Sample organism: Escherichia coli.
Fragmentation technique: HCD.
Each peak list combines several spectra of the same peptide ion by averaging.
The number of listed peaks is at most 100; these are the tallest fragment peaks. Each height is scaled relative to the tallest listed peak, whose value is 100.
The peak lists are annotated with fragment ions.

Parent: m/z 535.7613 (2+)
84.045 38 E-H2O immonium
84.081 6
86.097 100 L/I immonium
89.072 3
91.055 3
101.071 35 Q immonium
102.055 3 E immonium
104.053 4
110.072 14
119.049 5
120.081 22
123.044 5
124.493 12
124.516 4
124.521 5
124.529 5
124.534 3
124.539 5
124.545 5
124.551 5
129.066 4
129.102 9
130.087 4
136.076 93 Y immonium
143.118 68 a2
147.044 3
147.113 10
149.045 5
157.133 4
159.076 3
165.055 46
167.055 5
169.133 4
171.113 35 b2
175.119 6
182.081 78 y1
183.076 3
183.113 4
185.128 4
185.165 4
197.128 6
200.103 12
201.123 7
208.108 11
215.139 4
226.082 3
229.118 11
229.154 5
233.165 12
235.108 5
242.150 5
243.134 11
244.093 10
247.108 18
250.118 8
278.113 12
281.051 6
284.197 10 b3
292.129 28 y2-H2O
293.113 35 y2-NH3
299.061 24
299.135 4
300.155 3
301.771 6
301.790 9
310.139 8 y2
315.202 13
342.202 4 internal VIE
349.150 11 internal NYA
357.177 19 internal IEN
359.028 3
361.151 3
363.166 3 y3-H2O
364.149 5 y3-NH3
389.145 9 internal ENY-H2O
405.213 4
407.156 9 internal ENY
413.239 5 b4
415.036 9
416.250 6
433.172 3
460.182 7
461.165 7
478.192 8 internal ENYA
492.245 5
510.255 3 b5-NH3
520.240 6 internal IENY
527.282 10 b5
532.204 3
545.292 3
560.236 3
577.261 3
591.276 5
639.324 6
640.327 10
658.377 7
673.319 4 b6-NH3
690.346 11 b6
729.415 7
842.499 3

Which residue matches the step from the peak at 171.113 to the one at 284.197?
gap=113.084; residue=leucine or isoleucine (L/I); residue mass=113.084

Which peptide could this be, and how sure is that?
{"AVIENYAQY": 0.99}

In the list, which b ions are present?
b2, b3, b4, b5 and b6.